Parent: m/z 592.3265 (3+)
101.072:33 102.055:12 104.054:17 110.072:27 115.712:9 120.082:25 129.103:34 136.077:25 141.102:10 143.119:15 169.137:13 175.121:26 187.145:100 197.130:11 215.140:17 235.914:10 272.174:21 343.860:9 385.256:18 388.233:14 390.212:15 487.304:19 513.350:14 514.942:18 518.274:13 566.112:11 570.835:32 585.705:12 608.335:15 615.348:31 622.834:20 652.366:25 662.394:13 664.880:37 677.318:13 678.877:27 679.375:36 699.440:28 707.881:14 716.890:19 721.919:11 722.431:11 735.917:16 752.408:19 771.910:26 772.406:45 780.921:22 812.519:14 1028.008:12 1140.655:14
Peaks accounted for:
- 175.121: y1
- 272.174: y2
- 385.256: y3
- 513.350: y4
- 699.440: y5
- 812.519: y6
- 1140.655: y9
- 570.835: y9 2+
- 652.366: y10 2+
- 716.890: y11 2+
- 780.921: y12 2+
- 215.140: b2
- 752.408: b12 2+
- 707.881: y11-H2O 2+
- 771.910: y12-H2O 2+
- 772.406: y12-NH3 2+
- 197.130: b2-H2O
- 187.145: a2
- 101.072: Imm-Q
- 102.055: Imm-E
- 136.077: Imm-Y
Top hit: TIQEYAEQIWKIPR - 0.99
Formula: C82H127N21O23 | Monoisotopic mass: 1773.9414 Da | Precursor mass error: +9.2 ppm | Share of listed intensity explained: 51% | Cleavages seen: 10 of 13 | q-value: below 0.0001 | Protein match: Alpha-1,4 glucan phosphorylase (DEACI_0807, A0A8S0WQQ2) | Stretches of unproven order: T1-I2, A6-Q8

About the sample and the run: In terms of species, the sample is from Acididesulfobacillus acetoxydans. The sample: strain: DSM 29876; material: cells; medium: anoxic basal medium with glycerol and yeast extract; time: mid-exponential phase; treatment: nitrate as electron acceptor (20 mM nitrate). Proteins were proteolysed with trypsin. Fragmentation: HCD; instrument: Orbitrap Exploris 480.